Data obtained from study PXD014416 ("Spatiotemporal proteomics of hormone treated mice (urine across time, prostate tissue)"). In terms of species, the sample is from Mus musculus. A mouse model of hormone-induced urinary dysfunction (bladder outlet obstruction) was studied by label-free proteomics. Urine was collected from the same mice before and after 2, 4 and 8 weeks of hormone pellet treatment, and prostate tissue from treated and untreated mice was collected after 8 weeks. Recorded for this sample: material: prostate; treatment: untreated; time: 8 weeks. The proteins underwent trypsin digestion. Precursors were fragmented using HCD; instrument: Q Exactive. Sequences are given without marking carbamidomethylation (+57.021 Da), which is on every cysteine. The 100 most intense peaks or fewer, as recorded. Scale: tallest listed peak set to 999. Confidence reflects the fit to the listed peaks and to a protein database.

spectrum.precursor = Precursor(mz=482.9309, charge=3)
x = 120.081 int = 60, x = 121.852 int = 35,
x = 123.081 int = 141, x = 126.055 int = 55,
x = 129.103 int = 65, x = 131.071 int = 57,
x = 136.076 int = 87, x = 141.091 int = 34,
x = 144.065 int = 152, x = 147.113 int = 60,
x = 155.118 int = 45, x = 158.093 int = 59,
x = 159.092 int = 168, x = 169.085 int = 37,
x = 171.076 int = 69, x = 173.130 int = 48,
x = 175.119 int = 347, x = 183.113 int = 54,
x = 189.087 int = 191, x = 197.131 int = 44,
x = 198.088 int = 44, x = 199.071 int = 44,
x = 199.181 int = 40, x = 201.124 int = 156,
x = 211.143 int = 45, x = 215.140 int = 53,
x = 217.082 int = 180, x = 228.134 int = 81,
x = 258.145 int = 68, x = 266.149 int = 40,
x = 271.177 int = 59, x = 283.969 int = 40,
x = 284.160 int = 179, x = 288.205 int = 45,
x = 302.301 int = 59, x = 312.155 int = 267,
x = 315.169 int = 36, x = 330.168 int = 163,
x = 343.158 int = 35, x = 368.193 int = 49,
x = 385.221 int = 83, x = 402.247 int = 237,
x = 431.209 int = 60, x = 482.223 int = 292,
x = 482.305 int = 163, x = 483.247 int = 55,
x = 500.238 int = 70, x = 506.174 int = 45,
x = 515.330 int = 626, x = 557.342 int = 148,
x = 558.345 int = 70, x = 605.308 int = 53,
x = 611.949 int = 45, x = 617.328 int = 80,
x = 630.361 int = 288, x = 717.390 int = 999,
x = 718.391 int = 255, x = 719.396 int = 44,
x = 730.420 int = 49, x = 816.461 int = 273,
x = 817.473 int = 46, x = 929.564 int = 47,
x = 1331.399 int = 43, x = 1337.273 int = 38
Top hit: DTITSIVSDLNIR, 0.99
Mods: none
Calculated mass: 1445.7726 Da
From protein: Collagen alpha-5(VI) chain (Col6a5, A6H584)
Location: 1811-1823
Peak identities:
* 158.09 = y1-NH3
* 173.13 = int SI-CO
* 175.12 = y1
* 183.11 = int SI-H2O
* 189.09 = a2
* 197.13 = int TI-H2O
* 199.07 = b2-H2O
* 201.12 = int SI
* 215.14 = int TI
* 217.08 = b2
* 228.13 = int LN
* 271.18 = y2-NH3
* 288.21 = y2
* 312.16 = b3-H2O
* 330.17 = b3
* 385.22 = y3-NH3
* 402.25 = y3
* 431.21 = b4
* 500.24 = b5-H2O
* 515.33 = y4
* 630.36 = y5
* 717.39 = y6
* 718.39 = y6+i
* 719.40 = y6+2i
* 816.46 = y7